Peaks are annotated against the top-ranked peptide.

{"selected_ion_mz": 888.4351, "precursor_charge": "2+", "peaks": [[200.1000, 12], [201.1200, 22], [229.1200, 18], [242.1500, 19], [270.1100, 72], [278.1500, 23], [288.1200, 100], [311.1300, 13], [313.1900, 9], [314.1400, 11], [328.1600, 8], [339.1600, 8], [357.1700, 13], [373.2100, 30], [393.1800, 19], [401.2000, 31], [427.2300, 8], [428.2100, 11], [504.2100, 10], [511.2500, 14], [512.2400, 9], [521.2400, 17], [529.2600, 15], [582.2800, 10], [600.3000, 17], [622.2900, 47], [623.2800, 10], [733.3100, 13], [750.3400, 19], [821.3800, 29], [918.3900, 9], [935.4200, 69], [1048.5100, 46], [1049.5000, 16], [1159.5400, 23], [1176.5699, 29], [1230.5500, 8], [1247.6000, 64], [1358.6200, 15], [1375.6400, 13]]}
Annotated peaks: y2 +MK = 278.1500, y3 +D = 393.1800, y4 +Q = 521.2400, y5 +T = 622.2900, y6 +Q = 750.3400, y7 +A = 821.3800, y8 +N = 935.4200, y9 +I = 1048.5100, y10 +Q = 1176.5699, y11 +A = 1247.6000, y12 +Q = 1375.6400, b3 +ATD = 288.1200, b4 +L = 401.2000, b5 +Q = 529.2600, b6 +A = 600.3000, y4-17 = 504.2100, y6-17 = 733.3100, y8-17 = 918.3900, y10-17 = 1159.5400, y12-17 = 1358.6200, b3-18 = 270.1100, b5-18 = 511.2500, b5-17 = 512.2400, b6-18 = 582.2800, a4 = 373.2100, internal DL = 229.1200, internal LQ = 242.1500, internal QAQ = 328.1600, internal AQIN = 427.2300, internal DLQA = 428.2100
Putative peptide: ATDLQAQINAQTQDMK
ID confidence: 0.99
Chemical formula: C72H122N22O28S
Precursor error: +2.1 ppm
Share of listed intensity explained: 87%
Protein: Apolipoprotein A-IV (Apoa4, P02651)
Taxon: Rattus norvegicus
Order taken from the database: A1-D3, M15-K16

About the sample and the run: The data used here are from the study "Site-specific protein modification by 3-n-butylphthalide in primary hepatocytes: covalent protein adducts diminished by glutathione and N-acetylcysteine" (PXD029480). Sample source (organism): Rattus norvegicus. Cleaved with trypsin. What were the spectra measured on? Q Exactive HF-X.